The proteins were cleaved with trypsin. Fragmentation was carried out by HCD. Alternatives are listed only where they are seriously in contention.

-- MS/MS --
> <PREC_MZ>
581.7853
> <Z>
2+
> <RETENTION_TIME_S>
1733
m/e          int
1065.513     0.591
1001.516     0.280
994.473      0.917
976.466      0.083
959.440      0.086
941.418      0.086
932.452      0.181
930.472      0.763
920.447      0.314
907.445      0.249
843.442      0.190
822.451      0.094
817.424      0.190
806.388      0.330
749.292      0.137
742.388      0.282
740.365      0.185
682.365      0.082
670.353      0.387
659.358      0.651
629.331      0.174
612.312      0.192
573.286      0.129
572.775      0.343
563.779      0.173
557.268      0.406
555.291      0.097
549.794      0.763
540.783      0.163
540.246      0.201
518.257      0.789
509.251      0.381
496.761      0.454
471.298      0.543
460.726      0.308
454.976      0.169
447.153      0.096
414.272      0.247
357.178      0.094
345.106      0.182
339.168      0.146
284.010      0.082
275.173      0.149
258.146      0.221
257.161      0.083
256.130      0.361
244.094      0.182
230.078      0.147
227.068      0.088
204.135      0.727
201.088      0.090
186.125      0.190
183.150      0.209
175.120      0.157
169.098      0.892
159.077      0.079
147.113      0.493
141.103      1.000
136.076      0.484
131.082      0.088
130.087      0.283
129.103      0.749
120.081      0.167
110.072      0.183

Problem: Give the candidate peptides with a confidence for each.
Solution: PASTM[Oxidation]GMGPLGK (prob. 0.98)

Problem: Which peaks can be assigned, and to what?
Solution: 141.10 -> a2, 994.47 -> y10, 169.10 -> b2, 930.47 -> y10-64, 129.10 -> y1-18, 204.14 -> y2, 659.36 -> y7, 1065.51 -> y11, 471.30 -> y5, 147.11 -> y1, 256.13 -> b3, 572.78 -> precursor-18^2+, 806.39 -> y8, 130.09 -> y1-17, 1001.52 -> y11-64, 907.45 -> y9, 414.27 -> y4, 843.44 -> y9-64, 186.13 -> y2-18, 339.17 -> b4-18, 749.29 -> b8, 357.18 -> b4, 131.08 -> int. AS-28, 959.44 -> b10, 941.42 -> b10-18, 976.47 -> y10-18, 159.08 -> int. AS

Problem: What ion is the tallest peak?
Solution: The peak at m/z 141.103 belongs to a2, i.e. the first 2 residues (PA), charge 1+, minus CO.